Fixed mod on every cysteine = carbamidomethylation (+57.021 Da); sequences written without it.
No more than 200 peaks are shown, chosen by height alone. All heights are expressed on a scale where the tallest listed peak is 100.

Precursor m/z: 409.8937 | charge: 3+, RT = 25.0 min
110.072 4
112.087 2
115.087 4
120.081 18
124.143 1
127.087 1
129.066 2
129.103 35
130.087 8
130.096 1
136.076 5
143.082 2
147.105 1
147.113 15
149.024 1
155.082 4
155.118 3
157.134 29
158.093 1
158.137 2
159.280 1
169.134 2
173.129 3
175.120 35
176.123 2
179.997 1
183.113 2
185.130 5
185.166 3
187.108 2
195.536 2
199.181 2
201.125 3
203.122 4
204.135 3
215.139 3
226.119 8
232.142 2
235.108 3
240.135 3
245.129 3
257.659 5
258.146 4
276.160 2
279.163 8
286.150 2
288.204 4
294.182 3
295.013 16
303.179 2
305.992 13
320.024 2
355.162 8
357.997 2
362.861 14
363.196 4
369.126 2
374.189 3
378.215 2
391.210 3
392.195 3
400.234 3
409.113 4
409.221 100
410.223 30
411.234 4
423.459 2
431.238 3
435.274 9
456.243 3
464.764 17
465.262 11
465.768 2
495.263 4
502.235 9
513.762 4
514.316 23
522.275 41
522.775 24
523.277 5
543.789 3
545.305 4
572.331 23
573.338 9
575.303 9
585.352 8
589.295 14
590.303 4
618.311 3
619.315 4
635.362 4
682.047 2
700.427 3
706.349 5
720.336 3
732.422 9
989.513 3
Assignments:
175.120 y1
288.204 y2
435.274 y3
572.331 y4
700.427 y5
464.764 y8²⁺
522.275 y9²⁺
185.130 b2
158.093 y1-NH3
456.243 y8-NH3²⁺
513.762 y9-NH3²⁺
157.134 a2
110.072 imm H
112.087 imm R-NH3
120.081 imm F
158.137 a2+i
176.123 y1+i
465.262 y8²⁺+i
465.768 y8²⁺+2i
522.775 y9²⁺+i
523.277 y9²⁺+2i
573.338 y4+i
Best match: ALDGGNKHFLR
Estimated confidence: very high, 99%
Error: +5.9 ppm
Explained intensity: 34%
From protein: Melanocyte protein PMEL (PMEL, P40967)
Species: Homo sapiens
Observed mass: 1226.659 Da
Residues the ladder does not order: A1-L2, G4-N6

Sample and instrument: Sample source (organism): Homo sapiens. Protease used: trypsin. Fragmentation method: HCD.